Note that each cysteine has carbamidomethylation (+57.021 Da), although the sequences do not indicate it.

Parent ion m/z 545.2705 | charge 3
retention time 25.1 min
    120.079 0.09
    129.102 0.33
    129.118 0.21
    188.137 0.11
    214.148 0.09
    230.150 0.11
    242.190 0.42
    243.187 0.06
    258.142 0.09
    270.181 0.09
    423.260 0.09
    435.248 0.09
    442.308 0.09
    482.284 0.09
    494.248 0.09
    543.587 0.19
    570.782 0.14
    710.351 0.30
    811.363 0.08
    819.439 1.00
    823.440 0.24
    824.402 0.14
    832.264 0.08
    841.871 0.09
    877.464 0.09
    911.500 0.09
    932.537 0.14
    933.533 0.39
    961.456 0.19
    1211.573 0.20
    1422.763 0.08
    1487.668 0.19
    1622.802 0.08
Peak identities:
494.248 y4
710.351 y6
823.440 y7
811.363 b7
570.782 b10(2+)
1211.573 b11
1487.668 b13
129.102 y1-H2O
258.142 y2-H2O
120.079 F immonium
Match: GRDTIMHLTDAFEK [fairly high]
Chemical formula: C70H112N20O23S
Precursor mass error: -2.0 ppm
Intensity explained: 30%
Cleavages seen: 5 of 13
Precursor neutral mass: 1632.790 Da

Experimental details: Species of origin: Opisthorchis viverrini. Sample details: material: 120k extracellular vesicles from adult worm excretory/secretory products; medium: RPMI 1640 with 1% glucose; extract: intravesicular cargo proteins (sonication release); fraction: gel slice 3. The peptides come from proteins digested with trypsin. Spectra from TripleTOF 6600.